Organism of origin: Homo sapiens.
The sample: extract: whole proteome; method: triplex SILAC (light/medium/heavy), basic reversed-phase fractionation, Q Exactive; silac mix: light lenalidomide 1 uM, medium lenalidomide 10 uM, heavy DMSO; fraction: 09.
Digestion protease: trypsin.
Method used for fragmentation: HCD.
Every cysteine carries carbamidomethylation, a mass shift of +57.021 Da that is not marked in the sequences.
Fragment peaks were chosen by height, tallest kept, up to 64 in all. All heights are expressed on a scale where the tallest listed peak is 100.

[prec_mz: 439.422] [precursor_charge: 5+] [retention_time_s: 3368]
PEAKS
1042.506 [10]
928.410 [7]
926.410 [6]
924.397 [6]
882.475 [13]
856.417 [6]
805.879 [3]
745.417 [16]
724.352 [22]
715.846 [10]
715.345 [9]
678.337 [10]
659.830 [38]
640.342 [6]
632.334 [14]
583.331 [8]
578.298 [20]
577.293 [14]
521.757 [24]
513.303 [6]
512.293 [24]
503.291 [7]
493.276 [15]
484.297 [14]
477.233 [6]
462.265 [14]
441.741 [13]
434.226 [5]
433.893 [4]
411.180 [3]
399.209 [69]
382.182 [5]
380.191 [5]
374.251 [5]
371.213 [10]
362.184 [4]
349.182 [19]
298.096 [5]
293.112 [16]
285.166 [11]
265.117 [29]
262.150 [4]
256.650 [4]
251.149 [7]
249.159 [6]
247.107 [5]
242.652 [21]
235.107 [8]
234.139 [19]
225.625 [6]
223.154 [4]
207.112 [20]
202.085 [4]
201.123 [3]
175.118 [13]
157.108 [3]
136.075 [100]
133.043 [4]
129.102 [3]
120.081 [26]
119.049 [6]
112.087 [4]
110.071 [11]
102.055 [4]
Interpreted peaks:
y1 175.118
y3 374.251
y4 503.291
y5 632.334
y6 745.417
y7 882.475
y7^2 441.741
y8 1042.506
y8^2 521.757
y9^2 578.298
y10^2 659.830
y11^2 724.352
y12^2 805.879
b2 285.166
b3 399.209
b4 512.293
b4^2 256.650
b5 583.331
y1-H2O 157.108
y11-H2O^2 715.345
b3-NH3 382.182
a3 371.213
a4 484.297
int(AY-CO) 207.112
int(HL-CO) 223.154
int(AY) 235.107
int(HL) 251.149
int(YE-CO) 265.117
int(YE) 293.112
int(CH) 298.096
int(HLE-H2O) 362.184
int(HLE) 380.191
int(LCH) 411.180
int(IAYE) 477.233
imm E 102.055
imm H 110.071
imm R-NH3 112.087
imm C(cam) 133.043
imm Y 136.075
y11-H2O^2+i 715.846
Likeliest peptide: RQNIAYEYLCHLEEAKR (confidence 0.99)
Mods: only the fixed ones
Chemical formula: C95H149N29O29S
Calculated mass: 2192.0797 Da
Bond coverage: 14 of 16
From protein: Ras GTPase-activating-like protein IQGAP2 (IQGAP2, Q13576)
Species: Homo sapiens